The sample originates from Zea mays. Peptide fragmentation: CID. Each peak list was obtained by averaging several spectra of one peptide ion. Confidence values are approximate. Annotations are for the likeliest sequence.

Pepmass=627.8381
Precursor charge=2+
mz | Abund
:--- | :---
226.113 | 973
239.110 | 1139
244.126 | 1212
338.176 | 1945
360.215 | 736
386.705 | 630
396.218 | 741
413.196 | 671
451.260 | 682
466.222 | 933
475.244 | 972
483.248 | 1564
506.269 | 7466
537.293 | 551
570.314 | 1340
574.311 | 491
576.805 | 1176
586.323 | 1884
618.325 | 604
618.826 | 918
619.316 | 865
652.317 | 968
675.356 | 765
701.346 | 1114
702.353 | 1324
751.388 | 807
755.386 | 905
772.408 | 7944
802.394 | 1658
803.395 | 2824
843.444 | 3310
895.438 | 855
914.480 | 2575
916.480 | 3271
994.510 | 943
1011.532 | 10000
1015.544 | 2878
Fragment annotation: 360.215 = y3+, 475.244 = y4+, 574.311 = y5+, 675.356 = y6+, 772.408 = y7+, 386.705 = y7++, 843.444 = y8+, 914.480 = y9+, 1011.532 = y10+, 506.269 = y10++, 570.314 = y11++, 244.126 = b2+, 483.248 = b5+, 895.438 = b9+, 994.510 = b10+, 755.386 = y7-NH3+, 226.113 = b2-H2O+, 466.222 = b5-NH3+, 618.826 = precursor-H2O++, 619.316 = precursor-NH3++, 413.196 = int. PTVD, 537.293 = int. PAAPTV
Peptide: DKPAAPTVDVNK, firm, 99%
Mods: none; Chemical formula: C54H91N15O19; Theoretical neutral mass: 1253.6616 Da